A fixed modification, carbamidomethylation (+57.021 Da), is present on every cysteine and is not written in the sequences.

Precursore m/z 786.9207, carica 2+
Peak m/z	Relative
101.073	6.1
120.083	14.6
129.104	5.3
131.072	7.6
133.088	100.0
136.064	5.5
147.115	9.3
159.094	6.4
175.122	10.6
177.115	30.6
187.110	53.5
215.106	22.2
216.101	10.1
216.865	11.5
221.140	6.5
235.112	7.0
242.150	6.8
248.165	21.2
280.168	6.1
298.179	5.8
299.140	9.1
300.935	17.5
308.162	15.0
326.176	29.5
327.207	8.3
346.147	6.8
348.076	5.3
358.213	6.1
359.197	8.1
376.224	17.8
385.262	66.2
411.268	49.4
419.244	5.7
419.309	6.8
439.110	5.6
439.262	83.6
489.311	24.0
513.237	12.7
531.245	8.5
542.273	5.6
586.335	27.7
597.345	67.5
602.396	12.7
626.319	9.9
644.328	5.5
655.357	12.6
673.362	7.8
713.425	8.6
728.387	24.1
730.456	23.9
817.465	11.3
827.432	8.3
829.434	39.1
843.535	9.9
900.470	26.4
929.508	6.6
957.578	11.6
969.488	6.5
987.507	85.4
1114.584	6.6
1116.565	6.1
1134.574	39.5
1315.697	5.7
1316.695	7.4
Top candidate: [-17.0265]-QTLLFSATMPDPIR (99%)
Modified residues: cyclisation to pyroglutamate on the N-terminus; Calculated mass: 1571.8018 Da; Precursor error: +15.9 ppm; Share of listed intensity explained: 52%; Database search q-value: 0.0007; Protein match: DEAD-box ATP-dependent RNA helicase CshA (cshA, A0A2X0QDV6); Species: Brochothrix thermosphacta; Precursor neutral mass: 1571.827 Da; Order not shown by the fragments: Q1-L3, P10-D11, P12-I13
Interpreted peaks:
101.07	imm. Q
120.08	imm. F
175.12	y_1
235.11	internal FS
298.18	a_3
308.16	b_3-H2O
326.18	b_3
385.26	y_3
411.27	a_4
439.26	b_4
586.34	b_5
597.35	y_5
655.36	b_6-H2O
673.36	b_6
728.39	y_6
829.43	y_7
900.47	y_8
969.49	y_9-H2O
987.51	y_9
1116.57	y_10-H2O
1134.57	y_10

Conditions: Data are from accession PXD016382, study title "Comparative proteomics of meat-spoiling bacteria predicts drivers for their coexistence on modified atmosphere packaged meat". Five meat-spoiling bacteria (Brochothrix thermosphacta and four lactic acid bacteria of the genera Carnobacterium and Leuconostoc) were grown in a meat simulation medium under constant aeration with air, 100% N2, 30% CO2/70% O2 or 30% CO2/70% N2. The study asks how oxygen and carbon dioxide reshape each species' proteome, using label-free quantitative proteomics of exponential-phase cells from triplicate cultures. Recorded for this sample: material: bacterial cells; medium: meat simulation medium; time: exponential growth phase. Enzyme: trypsin. Setup: Q Exactive HF-X, HCD.